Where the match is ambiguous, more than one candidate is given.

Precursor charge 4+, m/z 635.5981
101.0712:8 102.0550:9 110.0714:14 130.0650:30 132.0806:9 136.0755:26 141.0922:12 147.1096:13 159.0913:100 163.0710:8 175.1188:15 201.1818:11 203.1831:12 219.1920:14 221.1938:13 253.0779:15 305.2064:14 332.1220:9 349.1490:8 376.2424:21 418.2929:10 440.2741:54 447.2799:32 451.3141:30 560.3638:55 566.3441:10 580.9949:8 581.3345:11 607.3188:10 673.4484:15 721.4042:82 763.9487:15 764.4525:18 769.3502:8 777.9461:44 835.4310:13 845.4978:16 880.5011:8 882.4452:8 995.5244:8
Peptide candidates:
  VHQELLDIQQIVQDHQVLIDR, probability 80%
Matched peaks:
101.07,immonium Q
102.06,immonium E
110.07,immonium H
175.12,y1+
607.32,b5+
835.43,b7+
880.50,y7+
995.52,y8+

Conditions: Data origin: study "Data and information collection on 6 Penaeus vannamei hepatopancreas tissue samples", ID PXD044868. The analysed material came from Penaeus vannamei. The sample: material: hepatopancreas; treatment: white spot syndrome virus infection; time: 12 h post infection. Protein digestion was performed with trypsin. The mass spectrometer used for acquisition was Q Exactive HF.